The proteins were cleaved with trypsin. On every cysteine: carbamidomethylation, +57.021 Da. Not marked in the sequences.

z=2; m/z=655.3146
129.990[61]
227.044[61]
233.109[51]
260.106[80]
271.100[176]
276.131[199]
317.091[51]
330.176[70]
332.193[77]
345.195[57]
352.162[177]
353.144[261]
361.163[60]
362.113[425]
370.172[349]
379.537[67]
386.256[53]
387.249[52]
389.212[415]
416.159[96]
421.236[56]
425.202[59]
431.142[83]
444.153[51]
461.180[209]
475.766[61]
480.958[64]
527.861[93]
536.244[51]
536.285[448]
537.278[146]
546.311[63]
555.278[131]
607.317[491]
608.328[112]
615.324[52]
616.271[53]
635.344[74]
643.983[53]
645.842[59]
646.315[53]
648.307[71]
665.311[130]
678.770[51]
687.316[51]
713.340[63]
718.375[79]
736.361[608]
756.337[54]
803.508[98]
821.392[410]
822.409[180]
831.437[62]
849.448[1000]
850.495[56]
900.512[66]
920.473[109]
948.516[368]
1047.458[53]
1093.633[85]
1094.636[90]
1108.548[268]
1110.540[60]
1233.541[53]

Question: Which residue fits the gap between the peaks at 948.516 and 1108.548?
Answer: A difference of 160.032 is observed; it matches cysteine (C) with carbamidomethylation, residue mass 160.031.

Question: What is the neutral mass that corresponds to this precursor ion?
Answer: First m/z − 1.00728, then × 2: 1308.615 Da.

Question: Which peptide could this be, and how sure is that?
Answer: SNCVLEAFGNAK (prob. 99%)

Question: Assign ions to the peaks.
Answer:
332.193: y(3)
389.212: y(4)
536.285: y(5)
607.317: y(6)
736.361: y(7)
849.448: y(8)
948.516: y(9)
1108.548: y(10)
362.113: b(3)
461.180: b(4)
831.437: y(8)-H2O
444.153: b(4)-NH3
756.337: b(7)-H2O
646.315: precursor-H2O²⁺
260.106: CV internal